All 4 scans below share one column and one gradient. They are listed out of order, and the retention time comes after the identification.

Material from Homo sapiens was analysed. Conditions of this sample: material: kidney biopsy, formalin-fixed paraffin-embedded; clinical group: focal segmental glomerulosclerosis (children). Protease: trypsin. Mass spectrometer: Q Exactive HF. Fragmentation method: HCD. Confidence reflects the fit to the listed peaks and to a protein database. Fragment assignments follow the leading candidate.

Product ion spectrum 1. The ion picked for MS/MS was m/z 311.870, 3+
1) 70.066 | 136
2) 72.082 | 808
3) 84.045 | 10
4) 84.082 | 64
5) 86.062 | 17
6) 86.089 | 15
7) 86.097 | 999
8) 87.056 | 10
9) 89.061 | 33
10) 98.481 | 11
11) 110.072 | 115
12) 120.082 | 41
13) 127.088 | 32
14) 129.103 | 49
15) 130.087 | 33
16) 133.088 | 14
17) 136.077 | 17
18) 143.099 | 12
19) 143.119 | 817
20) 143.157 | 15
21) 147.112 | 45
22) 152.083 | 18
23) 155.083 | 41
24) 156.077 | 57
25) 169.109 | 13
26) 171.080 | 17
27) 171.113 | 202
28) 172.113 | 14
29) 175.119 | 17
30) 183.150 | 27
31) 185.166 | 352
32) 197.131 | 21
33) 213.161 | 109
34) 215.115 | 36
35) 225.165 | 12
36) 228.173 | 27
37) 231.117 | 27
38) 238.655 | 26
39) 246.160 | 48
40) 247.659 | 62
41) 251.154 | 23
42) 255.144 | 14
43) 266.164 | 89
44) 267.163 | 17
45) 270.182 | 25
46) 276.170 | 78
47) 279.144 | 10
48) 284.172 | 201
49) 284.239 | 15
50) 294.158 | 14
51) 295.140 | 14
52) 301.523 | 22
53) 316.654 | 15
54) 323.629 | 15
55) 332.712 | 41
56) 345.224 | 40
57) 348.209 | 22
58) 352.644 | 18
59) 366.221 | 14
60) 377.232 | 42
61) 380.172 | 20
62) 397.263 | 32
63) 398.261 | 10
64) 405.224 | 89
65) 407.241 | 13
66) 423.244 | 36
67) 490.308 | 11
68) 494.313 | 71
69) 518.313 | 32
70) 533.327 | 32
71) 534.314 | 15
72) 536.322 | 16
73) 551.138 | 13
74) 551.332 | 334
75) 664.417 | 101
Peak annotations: y1 +K 147.112; y2 +H 284.172; y4 +PI 494.313; y4^2 247.659; y5 +G 551.332; y5^2 276.170; y6 +L 664.417; y6^2 332.712; b2 +GL 171.113; b3 +V 270.182; y1-H2O 129.103; y1-NH3 130.087; y2-H2O 266.164; a2 143.119; internal GP-CO 127.088; internal GP 155.083; internal LV-CO 185.166; internal LV 213.161; internal GPIH 405.224; imm P 70.066; imm V 72.082; imm K-NH3 84.082; imm L/I 86.097; imm H 110.072
Best candidate: GLVLGPIHK
ID confidence: very strong
Eluted at 24.2 min

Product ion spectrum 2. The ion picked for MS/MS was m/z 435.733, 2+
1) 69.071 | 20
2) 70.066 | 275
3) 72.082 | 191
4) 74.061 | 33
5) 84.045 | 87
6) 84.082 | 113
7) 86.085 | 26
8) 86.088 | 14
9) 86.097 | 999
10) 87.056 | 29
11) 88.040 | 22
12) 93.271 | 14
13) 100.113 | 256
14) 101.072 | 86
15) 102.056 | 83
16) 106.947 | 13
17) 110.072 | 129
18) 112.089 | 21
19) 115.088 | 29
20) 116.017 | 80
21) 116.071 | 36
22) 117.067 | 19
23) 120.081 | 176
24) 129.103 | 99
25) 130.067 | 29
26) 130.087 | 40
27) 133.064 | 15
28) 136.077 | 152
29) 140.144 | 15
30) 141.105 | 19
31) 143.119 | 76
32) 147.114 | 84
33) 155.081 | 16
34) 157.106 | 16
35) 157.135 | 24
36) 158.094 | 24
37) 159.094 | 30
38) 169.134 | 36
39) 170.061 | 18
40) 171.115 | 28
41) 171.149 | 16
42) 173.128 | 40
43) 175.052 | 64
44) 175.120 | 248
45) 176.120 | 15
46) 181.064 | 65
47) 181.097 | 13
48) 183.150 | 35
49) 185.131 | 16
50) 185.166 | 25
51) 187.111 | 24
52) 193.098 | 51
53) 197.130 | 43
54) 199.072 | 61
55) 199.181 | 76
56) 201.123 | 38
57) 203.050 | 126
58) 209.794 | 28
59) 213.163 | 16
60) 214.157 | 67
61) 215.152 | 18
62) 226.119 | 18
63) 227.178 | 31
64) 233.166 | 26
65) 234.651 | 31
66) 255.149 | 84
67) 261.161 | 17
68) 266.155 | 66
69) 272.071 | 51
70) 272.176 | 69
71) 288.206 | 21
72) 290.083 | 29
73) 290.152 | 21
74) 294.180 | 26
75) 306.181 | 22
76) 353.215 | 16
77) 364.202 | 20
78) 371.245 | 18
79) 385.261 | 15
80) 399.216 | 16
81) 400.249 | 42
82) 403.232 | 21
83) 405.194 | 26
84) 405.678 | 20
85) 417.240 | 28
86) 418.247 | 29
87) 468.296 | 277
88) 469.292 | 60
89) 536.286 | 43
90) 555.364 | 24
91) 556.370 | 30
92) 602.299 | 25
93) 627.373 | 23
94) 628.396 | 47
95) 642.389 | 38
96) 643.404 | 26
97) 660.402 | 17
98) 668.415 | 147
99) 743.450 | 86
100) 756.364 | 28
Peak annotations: y1 +R 175.120; y2 +P 272.176; y3 +V 371.245; y4 +P 468.296; y4^2 234.651; y6 +SL 668.415; b1 +(ac)-C(cam) 203.050; b2 +S 290.083; y1-NH3 158.094; y2-NH3 255.149; b2-H2O 272.071; a1 175.052; internal PV-CO 169.134; internal SL-CO 173.128; internal PV 197.130; internal SL 201.123; imm P 70.066; imm V 72.082; imm L/I 86.097; imm R-NH3 112.089
Best candidate: (ac)-C(cam)SLPVPR
ID confidence: very strong
Eluted at 30.2 min

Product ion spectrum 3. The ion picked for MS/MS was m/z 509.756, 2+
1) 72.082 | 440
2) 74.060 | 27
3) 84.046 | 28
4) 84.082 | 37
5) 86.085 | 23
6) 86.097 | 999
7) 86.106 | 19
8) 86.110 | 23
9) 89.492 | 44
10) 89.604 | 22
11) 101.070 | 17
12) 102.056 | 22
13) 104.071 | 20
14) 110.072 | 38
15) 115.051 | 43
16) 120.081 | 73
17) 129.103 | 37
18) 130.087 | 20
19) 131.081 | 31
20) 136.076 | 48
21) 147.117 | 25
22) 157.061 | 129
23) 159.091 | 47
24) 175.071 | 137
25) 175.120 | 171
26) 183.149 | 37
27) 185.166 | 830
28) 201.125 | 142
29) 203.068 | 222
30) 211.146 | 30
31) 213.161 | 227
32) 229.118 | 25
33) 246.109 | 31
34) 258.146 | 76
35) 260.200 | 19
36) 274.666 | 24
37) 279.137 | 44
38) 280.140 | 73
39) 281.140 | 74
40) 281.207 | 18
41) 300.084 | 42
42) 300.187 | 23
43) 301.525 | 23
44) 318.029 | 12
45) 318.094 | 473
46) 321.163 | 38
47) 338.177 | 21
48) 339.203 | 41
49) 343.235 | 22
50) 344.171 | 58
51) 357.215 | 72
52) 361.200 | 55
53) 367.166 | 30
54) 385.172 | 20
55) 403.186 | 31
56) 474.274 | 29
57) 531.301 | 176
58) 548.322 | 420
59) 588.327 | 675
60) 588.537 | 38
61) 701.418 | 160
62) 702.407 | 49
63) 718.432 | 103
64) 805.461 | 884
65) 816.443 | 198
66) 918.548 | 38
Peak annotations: y1 +R 175.120; y2 +W 361.200; y4 +GL 531.301; y5 +G 588.327; y6 +L 701.418; y7 +D 816.443; b2 +SD 203.068; b3 +D 318.094; y2-NH3 344.171; b3-H2O 300.084; a2 175.071; internal GG 115.051; internal DL-CO 201.125; internal DL 229.118; imm L/I 86.097; imm W 159.091
Best candidate: SDDLGGLWR
ID confidence: very strong
Eluted at 34.2 min

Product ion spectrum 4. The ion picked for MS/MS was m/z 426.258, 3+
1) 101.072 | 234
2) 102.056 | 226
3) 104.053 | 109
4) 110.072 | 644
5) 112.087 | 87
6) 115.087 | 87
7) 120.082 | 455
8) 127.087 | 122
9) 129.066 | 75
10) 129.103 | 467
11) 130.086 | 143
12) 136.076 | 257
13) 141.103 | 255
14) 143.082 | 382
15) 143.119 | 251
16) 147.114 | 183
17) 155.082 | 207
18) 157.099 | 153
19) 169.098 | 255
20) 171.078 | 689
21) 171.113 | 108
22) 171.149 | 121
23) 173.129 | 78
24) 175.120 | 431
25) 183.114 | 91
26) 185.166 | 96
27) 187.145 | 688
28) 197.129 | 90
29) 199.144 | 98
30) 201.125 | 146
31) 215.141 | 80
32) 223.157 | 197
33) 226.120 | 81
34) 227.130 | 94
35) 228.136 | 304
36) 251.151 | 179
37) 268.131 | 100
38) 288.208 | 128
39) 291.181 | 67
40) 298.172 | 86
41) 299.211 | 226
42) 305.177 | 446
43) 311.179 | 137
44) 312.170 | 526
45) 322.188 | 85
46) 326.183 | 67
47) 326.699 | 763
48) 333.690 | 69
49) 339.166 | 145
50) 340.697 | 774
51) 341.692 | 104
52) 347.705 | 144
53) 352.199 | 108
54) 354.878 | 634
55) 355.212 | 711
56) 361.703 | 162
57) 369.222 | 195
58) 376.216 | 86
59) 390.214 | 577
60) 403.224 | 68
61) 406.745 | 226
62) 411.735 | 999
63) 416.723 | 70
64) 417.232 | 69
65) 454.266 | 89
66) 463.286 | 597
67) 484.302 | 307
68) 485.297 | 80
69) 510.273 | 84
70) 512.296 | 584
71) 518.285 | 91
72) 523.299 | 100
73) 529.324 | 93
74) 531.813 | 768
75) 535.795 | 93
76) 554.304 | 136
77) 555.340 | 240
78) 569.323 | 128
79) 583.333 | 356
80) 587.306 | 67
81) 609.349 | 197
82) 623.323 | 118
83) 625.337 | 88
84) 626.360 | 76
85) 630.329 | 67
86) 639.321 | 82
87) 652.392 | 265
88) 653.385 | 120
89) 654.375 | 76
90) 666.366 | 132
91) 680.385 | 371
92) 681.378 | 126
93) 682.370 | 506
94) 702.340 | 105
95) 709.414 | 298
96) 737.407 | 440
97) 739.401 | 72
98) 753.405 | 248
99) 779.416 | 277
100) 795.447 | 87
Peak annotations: y1 +R 175.120; y3 +PP 369.222; y7^2 406.745; y8^2 +L 463.286; y9^2 +H 531.813; y9^3 354.878; b2 +TI 215.141; b3 +H 352.199; y7-NH3 795.447; y9-NH3^2 523.299; b2-H2O 197.129; a2 187.145; imm H 110.072; imm R-NH3 112.087; y9^3 M+1 355.212
Best candidate: TIHLSSIRPPR
ID confidence: very strong
Eluted at 19.3 min